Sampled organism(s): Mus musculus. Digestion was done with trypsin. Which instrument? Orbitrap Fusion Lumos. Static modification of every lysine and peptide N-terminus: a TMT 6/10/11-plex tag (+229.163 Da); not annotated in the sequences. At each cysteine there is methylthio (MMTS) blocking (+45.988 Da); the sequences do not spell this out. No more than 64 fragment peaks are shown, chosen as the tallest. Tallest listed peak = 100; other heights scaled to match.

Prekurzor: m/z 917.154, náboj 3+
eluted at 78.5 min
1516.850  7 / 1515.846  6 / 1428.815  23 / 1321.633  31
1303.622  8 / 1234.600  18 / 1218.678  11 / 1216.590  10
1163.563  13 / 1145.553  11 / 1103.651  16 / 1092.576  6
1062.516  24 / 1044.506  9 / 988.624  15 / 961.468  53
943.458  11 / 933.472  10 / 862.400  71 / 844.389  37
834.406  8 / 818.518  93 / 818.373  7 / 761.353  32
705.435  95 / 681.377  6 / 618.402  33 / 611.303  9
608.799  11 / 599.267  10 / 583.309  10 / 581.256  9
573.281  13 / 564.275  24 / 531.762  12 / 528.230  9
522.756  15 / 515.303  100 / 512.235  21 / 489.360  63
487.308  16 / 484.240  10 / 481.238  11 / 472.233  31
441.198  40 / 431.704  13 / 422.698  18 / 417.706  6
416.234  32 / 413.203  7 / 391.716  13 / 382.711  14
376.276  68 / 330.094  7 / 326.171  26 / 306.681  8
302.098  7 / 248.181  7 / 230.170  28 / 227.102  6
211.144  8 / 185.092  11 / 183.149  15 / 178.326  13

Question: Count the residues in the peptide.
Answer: A total of 22 residues.

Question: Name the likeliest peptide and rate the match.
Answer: GEVPCTVTTASPLDDAVLSELK
Assignment confidence: 0.99
Not ruled out: none

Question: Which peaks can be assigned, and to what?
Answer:
internal PL-CO 183.149
internal SP 185.092
internal PL 211.144
intact tag 230.170
internal DDA 302.098
internal EVP 326.171
y_1+ 376.276
internal SPLD 413.203
b_2+ 416.234
internal PLDD 441.198
a_3+ 487.308
y_2+ 489.360
internal PLDDA 512.235
b_3+ 515.303
internal PLDDAV 611.303
y_3+ 618.402
y_4+ 705.435
b_5+ 761.353
y_5+ 818.518
a_6+ 834.406
b_6-H2O+ 844.389
b_6+ 862.400
a_7+ 933.472
b_7-H2O+ 943.458
b_7+ 961.468
y_7+ 988.624
b_8-H2O+ 1044.506
b_8+ 1062.516
y_8+ 1103.651
b_9-H2O+ 1145.553
b_9+ 1163.563
b_10-H2O+ 1216.590
y_9+ 1218.678
b_10+ 1234.600
b_11-H2O+ 1303.622
b_11+ 1321.633
y_11+ 1428.815
y_12+ 1515.846
y_12+ isotope 1516.850